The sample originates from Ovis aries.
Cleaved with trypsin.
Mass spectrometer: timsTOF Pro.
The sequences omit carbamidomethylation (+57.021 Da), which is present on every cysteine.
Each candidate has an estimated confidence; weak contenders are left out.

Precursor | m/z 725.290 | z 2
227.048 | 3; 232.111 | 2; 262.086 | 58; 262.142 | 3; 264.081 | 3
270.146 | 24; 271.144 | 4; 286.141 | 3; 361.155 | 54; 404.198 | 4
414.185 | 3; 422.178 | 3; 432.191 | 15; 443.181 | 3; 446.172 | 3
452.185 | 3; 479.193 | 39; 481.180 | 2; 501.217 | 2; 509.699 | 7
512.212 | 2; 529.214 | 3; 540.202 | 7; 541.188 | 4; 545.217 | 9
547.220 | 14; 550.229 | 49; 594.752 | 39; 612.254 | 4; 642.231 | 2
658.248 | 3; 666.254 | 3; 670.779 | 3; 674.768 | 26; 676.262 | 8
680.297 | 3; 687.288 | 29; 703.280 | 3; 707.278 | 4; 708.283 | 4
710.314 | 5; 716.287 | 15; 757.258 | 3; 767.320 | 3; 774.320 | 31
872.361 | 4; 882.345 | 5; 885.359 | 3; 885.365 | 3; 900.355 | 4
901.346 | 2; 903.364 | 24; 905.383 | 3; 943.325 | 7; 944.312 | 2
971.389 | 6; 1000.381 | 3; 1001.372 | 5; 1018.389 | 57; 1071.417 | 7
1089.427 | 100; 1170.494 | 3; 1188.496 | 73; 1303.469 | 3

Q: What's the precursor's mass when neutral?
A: It comes to 1448.565 Da, via (m/z − 1.00728) × 2.

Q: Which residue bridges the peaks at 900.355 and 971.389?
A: The spacing of 71.034 matches alanine (A), whose residue mass is 71.037.

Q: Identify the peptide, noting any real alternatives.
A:
#1 TCVADESHAGCDK (99%)

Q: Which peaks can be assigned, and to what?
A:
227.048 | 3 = ?; 232.111 | 2 = ?; 262.086 | 58 = b2; 262.142 | 3 = y2; 264.081 | 3 = ?
270.146 | 24 = ?; 271.144 | 4 = ?; 286.141 | 3 = VAD internal; 361.155 | 54 = b3; 404.198 | 4 = a4
414.185 | 3 = b4-H2O; 422.178 | 3 = ?; 432.191 | 15 = b4; 443.181 | 3 = y8-H2O^2; 446.172 | 3 = CVAD internal
452.185 | 3 = y8^2; 479.193 | 39 = y4; 481.180 | 2 = ?; 501.217 | 2 = ?; 509.699 | 7 = y9^2
512.212 | 2 = ?; 529.214 | 3 = ?; 540.202 | 7 = ?; 541.188 | 4 = ?; 545.217 | 9 = y10^2
547.220 | 14 = b5; 550.229 | 49 = y5; 594.752 | 39 = y11^2; 612.254 | 4 = ?; 642.231 | 2 = ?
658.248 | 3 = b6-H2O; 666.254 | 3 = y12-NH3^2; 670.779 | 3 = ?; 674.768 | 26 = y12^2; 676.262 | 8 = b6
680.297 | 3 = ?; 687.288 | 29 = y6; 703.280 | 3 = ?; 707.278 | 4 = ?; 708.283 | 4 = ?
710.314 | 5 = ?; 716.287 | 15 = prec-H2O^2; 757.258 | 3 = ?; 767.320 | 3 = ?; 774.320 | 31 = y7
872.361 | 4 = a8; 882.345 | 5 = b8-H2O; 885.359 | 3 = y8-H2O; 885.365 | 3 = ?; 900.355 | 4 = b8
901.346 | 2 = ?; 903.364 | 24 = y8; 905.383 | 3 = ?; 943.325 | 7 = ?; 944.312 | 2 = ?
971.389 | 6 = b9; 1000.381 | 3 = y9-H2O; 1001.372 | 5 = y9-NH3; 1018.389 | 57 = y9; 1071.417 | 7 = y10-H2O
1089.427 | 100 = y10; 1170.494 | 3 = y11-H2O; 1188.496 | 73 = y11; 1303.469 | 3 = b12

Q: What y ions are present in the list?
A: y2, y4, y5, y6, y7, y8, y9, y10, y11 and y12.

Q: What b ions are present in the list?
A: b2, b3, b4, b5, b6, b8, b9 and b12.

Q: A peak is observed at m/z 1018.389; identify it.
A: That's y9 at m/z 1018.389, in other words the last 9 residues (DESHAGCDK), charge 1+.